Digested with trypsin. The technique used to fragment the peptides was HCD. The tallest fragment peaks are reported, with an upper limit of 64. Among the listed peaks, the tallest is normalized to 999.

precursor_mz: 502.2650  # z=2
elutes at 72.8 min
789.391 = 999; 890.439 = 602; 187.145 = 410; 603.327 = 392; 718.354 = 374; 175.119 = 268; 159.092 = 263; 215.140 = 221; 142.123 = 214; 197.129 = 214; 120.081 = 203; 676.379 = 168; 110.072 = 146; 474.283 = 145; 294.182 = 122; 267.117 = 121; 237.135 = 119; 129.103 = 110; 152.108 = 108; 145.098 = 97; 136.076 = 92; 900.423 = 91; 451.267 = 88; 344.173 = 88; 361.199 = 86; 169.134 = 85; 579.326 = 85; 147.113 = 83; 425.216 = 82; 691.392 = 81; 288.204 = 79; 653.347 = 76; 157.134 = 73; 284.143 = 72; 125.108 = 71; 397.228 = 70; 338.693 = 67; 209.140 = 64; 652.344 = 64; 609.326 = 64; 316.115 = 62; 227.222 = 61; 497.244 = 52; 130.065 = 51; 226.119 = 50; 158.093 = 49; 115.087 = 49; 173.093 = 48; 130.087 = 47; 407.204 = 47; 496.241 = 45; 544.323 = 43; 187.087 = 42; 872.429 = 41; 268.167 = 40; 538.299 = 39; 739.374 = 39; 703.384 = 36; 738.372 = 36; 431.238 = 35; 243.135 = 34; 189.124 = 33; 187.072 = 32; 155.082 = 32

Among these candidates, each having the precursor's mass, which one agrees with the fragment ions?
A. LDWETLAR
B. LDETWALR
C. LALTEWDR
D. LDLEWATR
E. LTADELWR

E, which is LTADELWR. Match counts for b and y ions: 2 for A, 3 for B, 2 for C, 2 for D and 8 for E.

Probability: 0.99
Marked peaks:
145.098 int(TA-CO)
155.082 int(TA-H2O)
158.093 y1-NH3
159.092 immonium W
173.093 int(TA)
175.119 y1
187.072 int(AD)
187.145 a2
197.129 b2-H2O
215.140 b2
243.135 int(EL)
268.167 b3-H2O
316.115 int(ADE)
344.173 y2-NH3
361.199 y2
474.283 y3
603.327 y4
718.354 y5
789.391 y6
872.429 y7-H2O
890.439 y7
Another precursor seems to contribute: HVSTLNIQLSDFK, charge 3, m/z 501.27; its peaks: y1 147.113, b2 237.135, y2 294.182, b4 425.216, y4 496.241, b5 538.299, y5 609.326, b6 652.344